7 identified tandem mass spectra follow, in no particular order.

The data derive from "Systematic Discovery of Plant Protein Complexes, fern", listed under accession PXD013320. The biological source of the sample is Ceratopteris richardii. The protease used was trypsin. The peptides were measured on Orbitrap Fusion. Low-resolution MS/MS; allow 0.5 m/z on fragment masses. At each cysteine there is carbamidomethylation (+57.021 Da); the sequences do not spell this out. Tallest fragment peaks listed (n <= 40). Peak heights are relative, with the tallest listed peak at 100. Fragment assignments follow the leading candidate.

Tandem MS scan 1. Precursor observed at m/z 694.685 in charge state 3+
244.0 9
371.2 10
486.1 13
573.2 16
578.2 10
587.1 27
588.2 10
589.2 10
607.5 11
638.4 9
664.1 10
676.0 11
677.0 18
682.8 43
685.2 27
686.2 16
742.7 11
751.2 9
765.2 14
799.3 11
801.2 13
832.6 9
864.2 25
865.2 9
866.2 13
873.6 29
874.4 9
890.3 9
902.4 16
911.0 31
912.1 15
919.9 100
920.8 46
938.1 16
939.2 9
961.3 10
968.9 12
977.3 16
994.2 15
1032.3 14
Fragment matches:
244.0: b2
573.2: b11^2
587.1: b5
588.2: b5+i
664.1: y5
765.2: y6
866.2: y7
919.9: y17^2
994.2: y9
Top candidate: DQPFVTSSIIGATTM(ox)EQLK (90%)
Mods: oxidation on M15
Taxon: Ceratopteris richardii
Observed mass: 2081.033 Da

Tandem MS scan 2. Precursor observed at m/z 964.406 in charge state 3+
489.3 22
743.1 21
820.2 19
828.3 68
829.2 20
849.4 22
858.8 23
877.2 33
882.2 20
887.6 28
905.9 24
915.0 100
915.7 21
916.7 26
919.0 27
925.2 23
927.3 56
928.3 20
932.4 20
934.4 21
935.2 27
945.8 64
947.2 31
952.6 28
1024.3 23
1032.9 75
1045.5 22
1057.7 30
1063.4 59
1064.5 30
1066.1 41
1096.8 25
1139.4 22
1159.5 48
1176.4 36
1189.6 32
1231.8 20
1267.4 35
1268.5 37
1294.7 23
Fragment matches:
489.3: y4
820.2: y7
828.3: b8
829.2: b8+i
849.4: b17-H2O^2
858.8: b17^2
905.9: b18-H2O^2
915.0: b18^2
934.4: y8
1032.9: y19^2
1045.5: y9-H2O
1057.7: b11
1063.4: y9
1064.5: y9+i
1096.8: y20^2
1176.4: y10
1189.6: y22^2
1294.7: b25^2
Top candidate: IDLATGQEGGDDGDEQNIENSEDGQER (90%)
Mods: none
Taxon: Ceratopteris richardii
Observed mass: 2890.196 Da

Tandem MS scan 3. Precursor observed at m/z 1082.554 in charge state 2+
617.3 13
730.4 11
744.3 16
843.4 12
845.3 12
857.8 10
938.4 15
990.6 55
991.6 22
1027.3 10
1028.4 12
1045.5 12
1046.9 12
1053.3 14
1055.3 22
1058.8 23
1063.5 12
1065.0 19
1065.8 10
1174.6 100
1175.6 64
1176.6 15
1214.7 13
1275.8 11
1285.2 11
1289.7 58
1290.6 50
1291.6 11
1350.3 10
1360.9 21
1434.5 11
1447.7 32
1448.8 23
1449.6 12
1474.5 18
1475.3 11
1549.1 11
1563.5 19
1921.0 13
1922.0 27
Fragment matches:
617.3: y5
730.4: y6
843.4: y7
990.6: y8
991.6: y8+i
1174.6: y10
1175.6: y10+i
1289.7: y11
1290.6: y11+i
1360.9: y12
1447.7: y13
1448.8: y13+i
1921.0: b17
Top candidate: IFVDELSADPSFLLNCVPK (99%)
Mods: only the fixed ones
Taxon: Ceratopteris richardii
Observed mass: 2163.093 Da

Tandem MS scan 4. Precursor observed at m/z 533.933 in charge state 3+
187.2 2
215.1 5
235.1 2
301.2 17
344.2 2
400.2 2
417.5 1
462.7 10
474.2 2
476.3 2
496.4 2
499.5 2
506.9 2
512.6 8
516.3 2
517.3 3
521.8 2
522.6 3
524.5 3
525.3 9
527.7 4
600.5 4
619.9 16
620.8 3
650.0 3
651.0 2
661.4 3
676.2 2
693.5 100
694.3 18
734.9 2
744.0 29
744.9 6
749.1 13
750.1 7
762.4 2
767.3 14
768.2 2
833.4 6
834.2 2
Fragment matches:
187.2: a2
215.1: b2
462.7: b7^2 or y11^3
474.2: y8^2
525.3: b4
619.9: y10^2
693.5: y11^2
744.0: y12^2
Top candidate: ITFYQDRPDVM(ox)AK (99%)
Mods: oxidation on M11
Observed mass: 1598.777 Da

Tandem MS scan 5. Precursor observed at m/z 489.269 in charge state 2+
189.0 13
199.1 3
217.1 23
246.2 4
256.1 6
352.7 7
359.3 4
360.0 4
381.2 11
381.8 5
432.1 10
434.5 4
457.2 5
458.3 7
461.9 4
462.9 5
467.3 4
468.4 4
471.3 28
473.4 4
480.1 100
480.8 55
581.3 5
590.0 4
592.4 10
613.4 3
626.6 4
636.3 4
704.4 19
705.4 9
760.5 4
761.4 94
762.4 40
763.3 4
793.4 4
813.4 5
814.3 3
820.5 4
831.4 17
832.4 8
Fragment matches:
189.0: a2
199.1: b2-H2O
217.1: b2
256.1: b3-H2O
352.7: y6^2
359.3: y3
381.2: y7^2
432.1: y8^2
480.1: prec-H2O^2
704.4: y6
705.4: y6+i
761.4: y7
762.4: y7+i
813.4: b8-H2O
814.3: b8-H2O+i
831.4: b8
832.4: b8+i
Top candidate: DTGPTFLVK (99%)
Mods: none
Taxon: Ceratopteris richardii
Observed mass: 976.523 Da

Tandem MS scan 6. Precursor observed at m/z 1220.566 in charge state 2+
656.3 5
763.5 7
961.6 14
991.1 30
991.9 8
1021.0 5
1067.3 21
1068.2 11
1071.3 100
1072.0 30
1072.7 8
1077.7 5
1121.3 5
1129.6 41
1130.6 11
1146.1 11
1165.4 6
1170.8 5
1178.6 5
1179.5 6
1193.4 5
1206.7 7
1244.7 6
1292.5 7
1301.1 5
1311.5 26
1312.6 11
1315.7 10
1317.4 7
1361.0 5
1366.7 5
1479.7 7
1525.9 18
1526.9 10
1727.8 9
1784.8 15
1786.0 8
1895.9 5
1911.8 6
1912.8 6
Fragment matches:
656.3: b6
763.5: y7
961.6: y9
1071.3: y20^2
1129.6: y11
1130.6: y11+i
1178.6: b11-H2O
1179.5: b11-NH3
1244.7: y12
1311.5: b12
1312.6: b12+i
1315.7: y13
1479.7: b14
1727.8: y16
1784.8: y17
1786.0: y17+i
1895.9: y18-NH3
1911.8: b18
1912.8: b18+i
Top candidate: SPDDIQGPWEADPAPTSFVPDAK (90%)
Mods: none
Taxon: Ceratopteris richardii
Observed mass: 2439.117 Da

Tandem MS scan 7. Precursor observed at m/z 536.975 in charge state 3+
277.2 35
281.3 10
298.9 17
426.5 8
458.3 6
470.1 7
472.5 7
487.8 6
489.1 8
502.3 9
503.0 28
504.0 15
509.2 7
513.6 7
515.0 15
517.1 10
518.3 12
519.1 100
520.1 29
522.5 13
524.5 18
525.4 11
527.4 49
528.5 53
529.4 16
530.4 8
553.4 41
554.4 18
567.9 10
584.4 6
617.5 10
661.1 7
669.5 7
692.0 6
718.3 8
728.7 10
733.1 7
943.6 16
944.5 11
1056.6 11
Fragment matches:
277.2: y5^2
472.5: b9^2
528.5: b10^2
553.4: y5
554.4: y5+i
669.5: b13^2
692.0: y13^2
718.3: b14^2
943.6: b9
944.5: b9+i
1056.6: b10
Top candidate: LLGQFDLVGIPPSPR (90%)
Mods: none
Taxon: Ceratopteris richardii
Observed mass: 1607.903 Da